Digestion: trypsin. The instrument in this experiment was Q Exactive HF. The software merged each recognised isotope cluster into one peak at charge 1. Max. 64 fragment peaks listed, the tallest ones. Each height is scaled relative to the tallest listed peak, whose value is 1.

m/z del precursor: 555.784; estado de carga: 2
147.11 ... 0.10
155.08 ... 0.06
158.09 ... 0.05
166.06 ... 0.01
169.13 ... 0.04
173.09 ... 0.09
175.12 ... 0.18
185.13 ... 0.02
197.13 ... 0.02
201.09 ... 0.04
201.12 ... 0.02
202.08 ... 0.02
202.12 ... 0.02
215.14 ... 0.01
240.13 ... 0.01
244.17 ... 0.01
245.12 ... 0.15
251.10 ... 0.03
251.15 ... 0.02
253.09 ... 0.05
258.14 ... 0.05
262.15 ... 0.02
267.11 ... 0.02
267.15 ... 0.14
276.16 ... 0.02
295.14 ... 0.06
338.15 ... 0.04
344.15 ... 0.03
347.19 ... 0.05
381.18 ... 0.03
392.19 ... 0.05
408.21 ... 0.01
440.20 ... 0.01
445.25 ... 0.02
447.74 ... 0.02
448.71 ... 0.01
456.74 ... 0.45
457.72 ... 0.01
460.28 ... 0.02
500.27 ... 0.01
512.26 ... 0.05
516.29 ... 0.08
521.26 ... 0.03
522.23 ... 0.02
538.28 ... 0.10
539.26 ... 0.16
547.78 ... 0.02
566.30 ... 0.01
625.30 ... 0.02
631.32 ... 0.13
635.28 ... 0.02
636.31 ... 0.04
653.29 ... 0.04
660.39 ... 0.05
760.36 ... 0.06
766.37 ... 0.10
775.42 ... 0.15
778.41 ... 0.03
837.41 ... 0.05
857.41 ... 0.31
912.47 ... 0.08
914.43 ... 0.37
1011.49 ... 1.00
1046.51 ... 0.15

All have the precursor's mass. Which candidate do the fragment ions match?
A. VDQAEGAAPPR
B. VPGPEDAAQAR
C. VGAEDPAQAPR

B

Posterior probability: 90%
Annotation: 155.08 int PG; 158.09 y1-NH3; 169.13 a2; 175.12 y1; 197.13 b2; 381.18 int PGPE; 445.25 y4; 448.71 y9-H2O(2+); 457.72 y9(2+); 516.29 y5; 631.32 y6; 760.36 y7; 857.41 y8; 914.43 y9; 1011.49 y10